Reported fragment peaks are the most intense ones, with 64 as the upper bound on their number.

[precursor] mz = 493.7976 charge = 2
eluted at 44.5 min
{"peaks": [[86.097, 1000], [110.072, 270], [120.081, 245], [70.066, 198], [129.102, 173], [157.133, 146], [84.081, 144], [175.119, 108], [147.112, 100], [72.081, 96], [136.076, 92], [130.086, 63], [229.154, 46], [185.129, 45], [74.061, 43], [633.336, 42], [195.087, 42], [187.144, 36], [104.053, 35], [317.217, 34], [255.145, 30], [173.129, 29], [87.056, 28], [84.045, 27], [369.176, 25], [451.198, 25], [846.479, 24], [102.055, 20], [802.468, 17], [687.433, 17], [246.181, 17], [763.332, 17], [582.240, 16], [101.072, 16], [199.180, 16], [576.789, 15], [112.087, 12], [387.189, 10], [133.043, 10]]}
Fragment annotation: 72.081 = V immonium; 74.061 = T immonium; 84.081 = K-NH3 immonium; 86.097 = L/I immonium; 129.102 = y1-H2O; 130.086 = y1-NH3; 147.112 = y1; 157.133 = a2; 185.129 = b2; 229.154 = y2-NH3; 246.181 = y2; 317.217 = y3; 387.189 = internal DGTL; 687.433 = y7; 802.468 = y8
Top candidate: LADGTLVAVK
Probability correct: 0.99
Modifications: none
Elemental formula: C44H79N11O14
Error: -0.2 ppm
Matched intensity: 59%
Bond coverage: 5 of 9
Neutral mass: 985.581 Da

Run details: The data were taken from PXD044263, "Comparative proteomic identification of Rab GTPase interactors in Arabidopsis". The sample derives from Arabidopsis thaliana. Sample details: strain: Col-0; material: roots; treatment: naphthyl acetic acid; dose: 5 µM; time: 3 days after treatment (17 days growth); medium: 0.3x Murashige and Skoog, 1% sucrose, liquid; extract: anti-GFP co-immunoprecipitation of crosslinked microsomes. Peptides were generated by digestion with trypsin. Spectrometer: Q Exactive.